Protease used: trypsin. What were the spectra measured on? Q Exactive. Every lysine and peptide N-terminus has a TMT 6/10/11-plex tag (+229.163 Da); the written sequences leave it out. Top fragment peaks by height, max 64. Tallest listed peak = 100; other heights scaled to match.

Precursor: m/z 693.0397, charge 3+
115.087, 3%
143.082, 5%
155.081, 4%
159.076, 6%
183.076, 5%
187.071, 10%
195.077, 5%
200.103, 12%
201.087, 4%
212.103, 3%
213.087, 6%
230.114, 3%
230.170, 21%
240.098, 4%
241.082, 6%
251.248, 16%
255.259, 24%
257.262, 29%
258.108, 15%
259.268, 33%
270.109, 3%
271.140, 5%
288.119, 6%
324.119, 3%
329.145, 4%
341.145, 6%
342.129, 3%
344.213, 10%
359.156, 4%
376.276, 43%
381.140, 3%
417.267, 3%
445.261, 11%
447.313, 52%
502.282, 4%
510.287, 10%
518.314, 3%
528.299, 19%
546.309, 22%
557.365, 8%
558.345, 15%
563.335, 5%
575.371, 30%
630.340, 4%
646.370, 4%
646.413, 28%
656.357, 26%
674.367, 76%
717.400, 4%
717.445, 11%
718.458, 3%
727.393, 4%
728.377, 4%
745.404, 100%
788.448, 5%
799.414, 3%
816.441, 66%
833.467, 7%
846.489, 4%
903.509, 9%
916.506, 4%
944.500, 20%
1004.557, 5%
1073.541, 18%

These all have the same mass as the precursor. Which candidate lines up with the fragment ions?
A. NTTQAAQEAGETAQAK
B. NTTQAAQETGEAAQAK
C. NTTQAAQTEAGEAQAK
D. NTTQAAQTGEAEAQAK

(B)

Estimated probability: 0.99
Marked peaks:
y1	376.276
y2	447.313
y3	575.371
y4	646.413
y5	717.445
y6	846.489
y7	903.509
y8	1004.557
b1	344.213
b2	445.261
b3	546.309
b4	674.367
b5	745.404
b6	816.441
b7	944.500
b8	1073.541
y3-17	558.345
b3-18	528.299
b4-18	656.357
b5-18	727.393
b5-17	728.377
b6-17	799.414
a2	417.267
a3	518.314
a4	646.370
a6	788.448
a7	916.506
internal-AA-28	115.087
internal-AA	143.082
internal-TG	159.076
internal-EA-18	183.076
internal-GE	187.071
internal-QA	200.103
internal-EA	201.087
internal-TQ-18	212.103
internal-TQ	230.114
internal-QE-18	240.098
internal-QE	258.108
internal-ETG-18	270.109
internal-QAA	271.140
internal-ETG	288.119
internal-AQE	329.145
internal-QET-18	341.145
internal-QET	359.156
cleaved tag	230.170